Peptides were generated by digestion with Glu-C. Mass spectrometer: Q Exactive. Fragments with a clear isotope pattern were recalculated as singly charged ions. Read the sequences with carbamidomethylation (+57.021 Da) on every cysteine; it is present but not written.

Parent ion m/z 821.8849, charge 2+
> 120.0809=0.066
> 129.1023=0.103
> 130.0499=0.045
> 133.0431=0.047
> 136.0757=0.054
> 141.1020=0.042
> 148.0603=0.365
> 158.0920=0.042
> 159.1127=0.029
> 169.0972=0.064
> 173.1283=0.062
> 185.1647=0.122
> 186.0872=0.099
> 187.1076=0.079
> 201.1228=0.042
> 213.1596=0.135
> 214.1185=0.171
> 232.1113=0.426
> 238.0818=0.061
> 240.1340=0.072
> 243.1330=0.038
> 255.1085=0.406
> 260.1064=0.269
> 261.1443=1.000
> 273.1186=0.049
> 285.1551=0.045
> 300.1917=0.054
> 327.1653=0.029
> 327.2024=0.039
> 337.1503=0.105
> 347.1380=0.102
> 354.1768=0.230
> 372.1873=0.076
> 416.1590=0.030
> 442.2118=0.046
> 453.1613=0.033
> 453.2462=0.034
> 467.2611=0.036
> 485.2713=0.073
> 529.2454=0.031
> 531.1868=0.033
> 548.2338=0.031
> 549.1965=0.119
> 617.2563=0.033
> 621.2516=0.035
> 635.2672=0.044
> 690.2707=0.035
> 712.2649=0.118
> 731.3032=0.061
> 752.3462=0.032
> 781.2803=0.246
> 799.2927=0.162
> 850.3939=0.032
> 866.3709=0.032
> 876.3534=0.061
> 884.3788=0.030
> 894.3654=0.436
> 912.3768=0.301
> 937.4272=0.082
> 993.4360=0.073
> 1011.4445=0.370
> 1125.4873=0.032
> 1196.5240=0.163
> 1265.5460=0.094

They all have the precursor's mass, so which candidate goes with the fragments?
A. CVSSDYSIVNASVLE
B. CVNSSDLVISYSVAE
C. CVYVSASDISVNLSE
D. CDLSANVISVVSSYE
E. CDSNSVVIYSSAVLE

Choice A (CVSSDYSIVNASVLE). Matched b and y ions stand at 11 for A, 2 for B, 2 for C, 1 for D and 3 for E.

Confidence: 99%
Assignments: 148.0603 (y1); 261.1443 (y2); 260.1064 (b2); 347.1380 (b3); 549.1965 (b5); 712.2649 (b6); 799.2927 (b7); 912.3768 (b8); 1011.4445 (b9); 1125.4873 (b10); 1196.5240 (b11); 130.0499 (y1-H2O); 243.1330 (y2-H2O); 416.1590 (b4-H2O); 531.1868 (b5-H2O); 781.2803 (b7-H2O); 894.3654 (b8-H2O); 993.4360 (b9-H2O); 1265.5460 (b12-H2O); 133.0431 (a1); 232.1113 (a2); 884.3788 (a8); 158.0920 (NA-CO internal); 159.1127 (VS-CO internal); 169.0972 (VS-H2O internal); 173.1283 (SI-CO internal); 185.1647 (IV-CO internal); 186.0872 (NA internal); 187.1076 (VS internal); 201.1228 (SI internal); 213.1596 (IV internal); 214.1185 (VN internal); 255.1085 (NAS-H2O internal); 273.1186 (NAS internal); 285.1551 (VNA internal); 300.1917 (SIV internal); 327.2024 (IVN internal); 372.1873 (VNAS internal); 453.1613 (SSDY internal); 136.0757 (imm Y)